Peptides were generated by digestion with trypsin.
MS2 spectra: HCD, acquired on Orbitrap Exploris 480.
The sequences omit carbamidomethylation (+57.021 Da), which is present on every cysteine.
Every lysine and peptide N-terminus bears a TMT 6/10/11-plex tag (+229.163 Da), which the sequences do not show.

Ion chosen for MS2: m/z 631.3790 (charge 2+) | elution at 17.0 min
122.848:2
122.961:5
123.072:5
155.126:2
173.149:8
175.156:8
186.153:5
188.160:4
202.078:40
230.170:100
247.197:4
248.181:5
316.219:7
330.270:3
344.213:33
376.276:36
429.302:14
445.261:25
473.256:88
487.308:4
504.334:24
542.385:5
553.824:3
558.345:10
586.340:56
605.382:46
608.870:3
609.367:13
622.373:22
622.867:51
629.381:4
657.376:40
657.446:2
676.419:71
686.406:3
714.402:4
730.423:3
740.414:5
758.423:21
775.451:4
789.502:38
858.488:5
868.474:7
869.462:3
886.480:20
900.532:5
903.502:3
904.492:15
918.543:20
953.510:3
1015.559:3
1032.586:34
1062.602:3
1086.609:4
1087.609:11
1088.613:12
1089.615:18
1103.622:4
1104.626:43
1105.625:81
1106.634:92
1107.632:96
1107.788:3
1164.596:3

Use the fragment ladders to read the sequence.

Given a precursor m/z of 631.3790 and a charge of 2+, the neutral mass equals 1260.743 Da.

y fragments, read from the C-terminus, starting with one water and one proton (19.018):
y1 376.276: +357.258 = K(+229.16)
y2 504.334: +128.058 = Q
y3 605.382: +101.048 = T
y4 676.419: +71.037 = A
y5 789.502: +113.083 = L/I
y6 918.543: +129.041 = E
Final y -> MH+: 343.21 = N with the terminal +229.16

b fragments, read from the N-terminus, starting with one proton (1.007):
b1 344.213: +343.206 = N with the terminal +229.16
b2 473.256: +129.043 = E
b3 586.340: +113.084 = L/I
b4 657.376: +71.036 = A
b5 758.423: +101.047 = T
b6 886.480: +128.057 = Q
(MH+ - H2O) less the final b ion: 357.26 = K(+229.16)

Peptide match NEIATQK; calc. mass 1260.744 Da. Note that the steps do not separate L from I.

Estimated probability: 99%
Peak annotations: {"y1": 376.276, "y2": 504.334, "y3": 605.382, "y4": 676.419, "y5": 789.502, "y6": 918.543, "b1": 344.213, "b2": 473.256, "b3": 586.340, "b4": 657.376, "b5": 758.423, "b6": 886.480, "y2-NH3": 487.308, "y6-H2O": 900.532, "b5-H2O": 740.414, "b6-H2O": 868.474, "b6-NH3": 869.462, "a1": 316.219, "a2": 445.261, "a3": 558.345, "a4": 629.381, "a6": 858.488, "prec-H2O++": 622.373, "prec-NH3++": 622.867, "whole tag": 230.170}